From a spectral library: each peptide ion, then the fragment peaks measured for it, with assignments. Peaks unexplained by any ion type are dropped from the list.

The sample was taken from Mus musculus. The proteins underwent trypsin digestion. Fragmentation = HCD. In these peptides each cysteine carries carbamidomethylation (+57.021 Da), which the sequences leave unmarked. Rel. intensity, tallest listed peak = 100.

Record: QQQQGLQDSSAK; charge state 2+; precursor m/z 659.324
101.071 29 a1
129.102 40 y1-18
130.086 16 y1-17
147.112 36 y1
200.138 8 y2-18
218.150 28 y2
239.113 23 b2-18
240.098 74 b2-17
257.125 37 b2
305.180 16 y3
368.155 45 b3-17
385.183 13 b3
392.213 30 y4
495.227 9 b4-18
507.238 41 y5
553.237 24 b5-17
618.276 14 y6-17
635.293 32 y6
650.316 100 p-18^2+
748.377 12 y7
805.406 79 y8
915.458 12 y9-18
916.434 22 y9-17
933.460 25 y9
1044.485 13 y10-17
Estimated confidence: very high, 99%

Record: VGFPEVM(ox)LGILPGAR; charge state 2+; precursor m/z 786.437
120.081 98 immonium F
129.102 19 a2
157.097 13 b2
175.119 20 y1
400.230 90 y4
513.316 40 y5
586.288 11 int(PEVM(ox)L)
602.855 21 y12-64^2+
634.854 100 y12^2+
683.420 74 y7
708.384 18 y13^2+
796.505 42 y8
879.543 28 y9-64
943.540 35 y9
978.608 17 y10-64
1042.608 24 y10
1171.653 13 y11
1204.698 21 y12-64
1268.704 27 y12
Estimated confidence: very high, 99%

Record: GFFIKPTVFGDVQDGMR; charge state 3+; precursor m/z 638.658
175.119 29 y1
177.102 67 a2
205.097 33 b2
280.166 30 int(PTV-18)
298.176 27 int(PTV)
320.124 24 int(FGD)
352.166 53 b3
363.181 81 y3
426.272 14 int(KPTV)
465.248 15 b4
478.208 52 y4
589.243 22 y5-17
606.265 100 y5
661.313 11 y12^2+
705.333 46 y6
725.356 11 y13^2+
791.449 16 b7
820.360 35 y7
877.382 93 y8
890.516 38 b8
1024.451 38 y9
1209.630 17 b11
1321.633 29 y12
Estimated confidence: very high, 99%